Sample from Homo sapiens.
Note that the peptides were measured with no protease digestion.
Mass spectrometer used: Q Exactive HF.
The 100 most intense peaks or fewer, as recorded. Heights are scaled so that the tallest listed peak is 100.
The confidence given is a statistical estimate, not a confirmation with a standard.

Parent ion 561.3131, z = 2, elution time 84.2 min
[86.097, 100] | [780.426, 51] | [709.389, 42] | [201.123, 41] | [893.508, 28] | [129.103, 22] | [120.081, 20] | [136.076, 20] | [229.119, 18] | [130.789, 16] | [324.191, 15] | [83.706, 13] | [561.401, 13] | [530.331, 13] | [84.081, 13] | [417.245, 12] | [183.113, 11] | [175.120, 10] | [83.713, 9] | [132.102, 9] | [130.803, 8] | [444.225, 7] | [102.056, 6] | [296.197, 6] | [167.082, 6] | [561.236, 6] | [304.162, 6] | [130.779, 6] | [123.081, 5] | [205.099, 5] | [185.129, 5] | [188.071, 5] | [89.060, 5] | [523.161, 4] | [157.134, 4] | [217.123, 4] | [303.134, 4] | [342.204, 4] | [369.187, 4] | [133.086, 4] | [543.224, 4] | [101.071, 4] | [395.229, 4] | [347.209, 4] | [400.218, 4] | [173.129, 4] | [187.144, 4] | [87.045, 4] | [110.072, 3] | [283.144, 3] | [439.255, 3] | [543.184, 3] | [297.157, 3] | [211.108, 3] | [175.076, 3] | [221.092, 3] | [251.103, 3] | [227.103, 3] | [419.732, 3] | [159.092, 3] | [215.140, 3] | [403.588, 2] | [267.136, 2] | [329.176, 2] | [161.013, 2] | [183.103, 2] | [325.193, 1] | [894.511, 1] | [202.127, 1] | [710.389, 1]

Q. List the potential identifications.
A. EVLYSLLER
Est. probability: 99%

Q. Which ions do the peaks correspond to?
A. Imm-L/I 86.097 | y(6) 780.426 | a(2) 201.123 | y(7) 893.508 | Imm-Y 136.076 | b(2) 229.119 | b(3)-H2O 324.191 | y(4) 530.331 | y(3) 417.245 | y(1) 175.120 | a(1) 102.056 | y(2) 304.162 | b(3) 342.204 | y(3)-NH3 400.218 | b(2)-H2O 211.108 | int. YS 251.103 | b(3)-H2O iso1 325.193 | y(7) iso1 894.511 | a(2) iso1 202.127

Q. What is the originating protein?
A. MAU2 chromatid cohesion factor homolog (MAU2, Q9Y6X3), residues 435 to 443.

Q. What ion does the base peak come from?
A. mz=86.097; ion=Imm-L/I; description=the immonium ion of leucine or isoleucine